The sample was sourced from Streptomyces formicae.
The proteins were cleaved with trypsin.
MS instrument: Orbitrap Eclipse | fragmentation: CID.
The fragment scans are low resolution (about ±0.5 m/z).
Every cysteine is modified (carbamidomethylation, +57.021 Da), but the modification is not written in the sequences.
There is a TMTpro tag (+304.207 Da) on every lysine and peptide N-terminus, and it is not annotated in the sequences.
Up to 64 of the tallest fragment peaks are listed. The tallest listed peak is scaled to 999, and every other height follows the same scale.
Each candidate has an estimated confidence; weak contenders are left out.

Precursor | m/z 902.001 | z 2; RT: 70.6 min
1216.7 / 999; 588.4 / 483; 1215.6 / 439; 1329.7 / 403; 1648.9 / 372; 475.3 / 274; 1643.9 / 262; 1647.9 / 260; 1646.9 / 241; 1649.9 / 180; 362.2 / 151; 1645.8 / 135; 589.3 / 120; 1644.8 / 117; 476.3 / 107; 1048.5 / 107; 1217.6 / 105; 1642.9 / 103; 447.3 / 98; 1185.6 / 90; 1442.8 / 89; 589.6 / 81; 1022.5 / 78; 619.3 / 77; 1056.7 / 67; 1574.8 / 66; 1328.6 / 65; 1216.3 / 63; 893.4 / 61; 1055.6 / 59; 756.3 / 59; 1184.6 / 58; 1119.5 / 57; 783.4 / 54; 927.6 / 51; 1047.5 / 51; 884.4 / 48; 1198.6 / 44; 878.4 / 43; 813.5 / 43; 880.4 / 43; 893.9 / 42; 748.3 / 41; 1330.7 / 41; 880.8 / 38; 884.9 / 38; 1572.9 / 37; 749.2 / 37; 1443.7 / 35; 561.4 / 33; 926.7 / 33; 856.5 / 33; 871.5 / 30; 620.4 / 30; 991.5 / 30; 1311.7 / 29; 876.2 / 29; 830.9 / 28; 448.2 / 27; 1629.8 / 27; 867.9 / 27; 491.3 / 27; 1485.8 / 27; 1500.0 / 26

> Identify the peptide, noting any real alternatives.
GILPAGIEEQTASGR, very strong, 99%

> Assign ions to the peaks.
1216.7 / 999 none; 588.4 / 483 b3; 1215.6 / 439 y12; 1329.7 / 403 none; 1648.9 / 372 none; 475.3 / 274 b2; 1643.9 / 262 none; 1647.9 / 260 none; 1646.9 / 241 none; 1649.9 / 180 none; 362.2 / 151 b1; 1645.8 / 135 none; 589.3 / 120 b3 iso1; 1644.8 / 117 none; 476.3 / 107 b2 iso1; 1048.5 / 107 none; 1217.6 / 105 none; 1642.9 / 103 none; 447.3 / 98 a2; 1185.6 / 90 none; 1442.8 / 89 none; 589.6 / 81 none; 1022.5 / 78 none; 619.3 / 77 y6; 1056.7 / 67 none; 1574.8 / 66 none; 1328.6 / 65 y13; 1216.3 / 63 none; 893.4 / 61 none; 1055.6 / 59 b8; 756.3 / 59 b5; 1184.6 / 58 b9; 1119.5 / 57 none; 783.4 / 54 none; 927.6 / 51 none; 1047.5 / 51 y10; 884.4 / 48 none; 1198.6 / 44 y12-NH3; 878.4 / 43 none; 813.5 / 43 b6; 880.4 / 43 none; 893.9 / 42 none; 748.3 / 41 y7; 1330.7 / 41 none; 880.8 / 38 none; 884.9 / 38 none; 1572.9 / 37 none; 749.2 / 37 none; 1443.7 / 35 none; 561.4 / 33 none; 926.7 / 33 b7; 856.5 / 33 none; 871.5 / 30 none; 620.4 / 30 y6 iso1; 991.5 / 30 none; 1311.7 / 29 y13-NH3; 876.2 / 29 none; 830.9 / 28 none; 448.2 / 27 none; 1629.8 / 27 none; 867.9 / 27 none; 491.3 / 27 y5; 1485.8 / 27 none; 1500.0 / 26 none